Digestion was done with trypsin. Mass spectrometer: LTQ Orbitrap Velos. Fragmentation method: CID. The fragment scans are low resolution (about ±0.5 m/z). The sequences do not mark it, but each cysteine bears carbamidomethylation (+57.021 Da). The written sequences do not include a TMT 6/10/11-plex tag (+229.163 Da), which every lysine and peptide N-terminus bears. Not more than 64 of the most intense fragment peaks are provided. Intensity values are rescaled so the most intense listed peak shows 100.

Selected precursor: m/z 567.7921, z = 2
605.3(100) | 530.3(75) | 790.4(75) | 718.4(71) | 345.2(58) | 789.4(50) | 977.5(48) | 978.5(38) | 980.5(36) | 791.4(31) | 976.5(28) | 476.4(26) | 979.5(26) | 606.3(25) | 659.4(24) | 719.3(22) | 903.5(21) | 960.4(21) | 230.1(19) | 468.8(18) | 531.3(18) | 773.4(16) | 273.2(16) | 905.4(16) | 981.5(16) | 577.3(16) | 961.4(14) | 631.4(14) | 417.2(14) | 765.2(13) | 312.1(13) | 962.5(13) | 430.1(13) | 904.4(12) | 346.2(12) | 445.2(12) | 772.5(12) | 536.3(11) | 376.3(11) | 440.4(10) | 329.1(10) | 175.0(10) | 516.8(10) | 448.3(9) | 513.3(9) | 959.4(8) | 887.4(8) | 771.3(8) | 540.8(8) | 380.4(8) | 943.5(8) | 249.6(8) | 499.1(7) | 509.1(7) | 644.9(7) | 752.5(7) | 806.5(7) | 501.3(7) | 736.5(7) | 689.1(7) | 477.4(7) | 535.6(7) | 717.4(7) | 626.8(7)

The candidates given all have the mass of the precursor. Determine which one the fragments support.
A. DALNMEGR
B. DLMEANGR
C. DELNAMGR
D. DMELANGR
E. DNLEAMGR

Choice D (DMELANGR).

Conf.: near certain, 99%
Explained peaks: 175.0 is y1 | 329.1 is y3-NH3 | 345.2 is b1 | 346.2 is y3 | 417.2 is y4 | 448.3 is a2 | 476.4 is b2 | 477.4 is b2 iso1 | 513.3 is y5-NH3 | 530.3 is y5 | 531.3 is y5 iso1 | 577.3 is a3 | 605.3 is b3 | 606.3 is b3 iso1 | 659.4 is y6 | 718.4 is b4 | 719.3 is b4 iso1 | 773.4 is y7-NH3 | 789.4 is b5 | 790.4 is y7 | 791.4 is y7 iso1 | 903.5 is b6 | 904.4 is b6 iso1 | 943.5 is b7-NH3 | 960.4 is b7 | 961.4 is b7 iso1